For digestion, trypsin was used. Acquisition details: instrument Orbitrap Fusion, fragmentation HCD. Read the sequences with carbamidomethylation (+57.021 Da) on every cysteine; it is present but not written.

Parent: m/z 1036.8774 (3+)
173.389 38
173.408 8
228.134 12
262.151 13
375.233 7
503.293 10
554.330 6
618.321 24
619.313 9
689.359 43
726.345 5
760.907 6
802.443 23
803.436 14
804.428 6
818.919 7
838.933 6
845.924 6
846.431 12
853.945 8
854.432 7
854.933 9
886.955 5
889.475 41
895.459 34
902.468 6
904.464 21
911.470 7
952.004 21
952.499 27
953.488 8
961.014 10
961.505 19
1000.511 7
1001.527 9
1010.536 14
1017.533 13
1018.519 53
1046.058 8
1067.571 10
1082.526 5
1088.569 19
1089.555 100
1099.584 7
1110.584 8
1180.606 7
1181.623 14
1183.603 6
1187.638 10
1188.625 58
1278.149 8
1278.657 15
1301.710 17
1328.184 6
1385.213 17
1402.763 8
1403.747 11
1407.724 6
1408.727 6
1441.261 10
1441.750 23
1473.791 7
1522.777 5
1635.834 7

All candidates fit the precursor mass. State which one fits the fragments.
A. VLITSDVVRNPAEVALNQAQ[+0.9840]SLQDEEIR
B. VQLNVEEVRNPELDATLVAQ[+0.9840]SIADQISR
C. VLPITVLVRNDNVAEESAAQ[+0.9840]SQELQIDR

Choice B, VQLNVEEVRNPELDATLVAQ[+0.9840]SIADQISR. Matching the b and y ions to the spectrum gives 1 for A, 30 for B and 1 for C.

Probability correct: 98%
Annotation:
1089.555	y10+
1188.625	y11+
1018.519	y9+
689.359	y6+
889.475	y8+
895.459	b16-H2O++
952.499	b17-NH3++
618.321	y5+
802.443	y7+
904.464	b16++
952.004	b17-H2O++
1301.710	y12+
1278.657	y23++ M+1
1010.536	b18++
1181.623	b10+
262.151	y2+
228.134	b2+
1441.261	y26++
961.014	b17++
503.293	y4+
1067.571	b9+
1001.527	b18-H2O++
1278.149	y23++
1046.058	b19++
1110.584	b20++
853.945	b15++
1402.763	y13+
375.233	y3+
911.470	b8+
1000.511	y9-H2O+
1635.834	b14+
1473.791	y14+
1099.584	y20++
1408.727	b12+ M+1
1407.724	b12+
554.330	b5+
760.907	b13++